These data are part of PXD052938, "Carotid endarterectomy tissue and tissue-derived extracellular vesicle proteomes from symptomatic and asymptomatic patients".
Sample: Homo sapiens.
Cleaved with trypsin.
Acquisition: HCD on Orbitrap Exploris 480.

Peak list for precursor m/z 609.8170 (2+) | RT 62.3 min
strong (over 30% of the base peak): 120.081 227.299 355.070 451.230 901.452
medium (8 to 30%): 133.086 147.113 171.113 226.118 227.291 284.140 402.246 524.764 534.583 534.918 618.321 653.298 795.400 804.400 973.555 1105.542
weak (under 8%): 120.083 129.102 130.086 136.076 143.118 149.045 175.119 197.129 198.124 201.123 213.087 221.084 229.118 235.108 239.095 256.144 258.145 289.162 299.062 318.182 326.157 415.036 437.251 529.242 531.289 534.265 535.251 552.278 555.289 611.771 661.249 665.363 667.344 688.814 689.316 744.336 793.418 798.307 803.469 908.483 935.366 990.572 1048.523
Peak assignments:
mz,ion
120.081,F immonium
143.118,a2
171.113,b2
256.144,PW-CO internal
284.140,PW internal
289.162,y2
318.182,b3
402.246,y3
451.230,y7^2+
524.764,y8^2+
531.289,y4
618.321,y5
804.400,y6
901.452,y7
1048.523,y8
1105.542,y9
Peptide: IGFPWSEIRN
Reliability: confident, 99%
PTMs: none
Theoretical neutral mass: 1217.6193 Da
Error: +0.1 ppm
Matched intensity: 51%
Backbone bonds with an ion: 8 of 9
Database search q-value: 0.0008
Termini: one end was not made by the enzyme
Residues the ladder does not order: R9-N10